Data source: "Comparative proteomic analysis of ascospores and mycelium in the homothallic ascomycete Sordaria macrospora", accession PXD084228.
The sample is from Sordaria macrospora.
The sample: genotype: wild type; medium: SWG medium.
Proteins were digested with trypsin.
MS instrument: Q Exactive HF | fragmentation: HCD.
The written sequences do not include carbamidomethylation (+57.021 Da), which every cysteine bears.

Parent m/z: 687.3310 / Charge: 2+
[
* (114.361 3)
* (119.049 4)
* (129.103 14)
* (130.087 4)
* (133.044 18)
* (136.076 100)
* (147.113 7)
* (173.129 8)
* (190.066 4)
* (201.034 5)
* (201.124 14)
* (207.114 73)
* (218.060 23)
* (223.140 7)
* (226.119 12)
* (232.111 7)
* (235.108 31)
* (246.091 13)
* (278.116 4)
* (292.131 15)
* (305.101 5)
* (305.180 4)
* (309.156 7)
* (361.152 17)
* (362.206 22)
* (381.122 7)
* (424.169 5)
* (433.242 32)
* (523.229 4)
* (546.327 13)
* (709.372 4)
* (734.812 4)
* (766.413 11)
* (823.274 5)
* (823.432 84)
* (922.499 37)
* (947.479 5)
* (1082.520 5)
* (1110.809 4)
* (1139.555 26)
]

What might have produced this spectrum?
1) AYGCVGGYIAGSAK (prob. 99%)

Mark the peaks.
y1 147.113; y3 305.180; y4 362.206; y5 433.242; y6 546.327; y8 766.413; y9 823.432; y10 922.499; y11 1082.520; y12 1139.555; b2 235.108; b3 292.131; y1-H2O 129.103; y1-NH3 130.087; y2-NH3 201.124; a2 207.114; int. GC-CO 190.066; int. GC 218.060; int. GGY 278.116; int. YGC 381.122; imm(C(cam)) 133.044; imm(Y) 136.076

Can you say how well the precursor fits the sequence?
The m/z calculates to 687.3295, so the error is +2.1 ppm.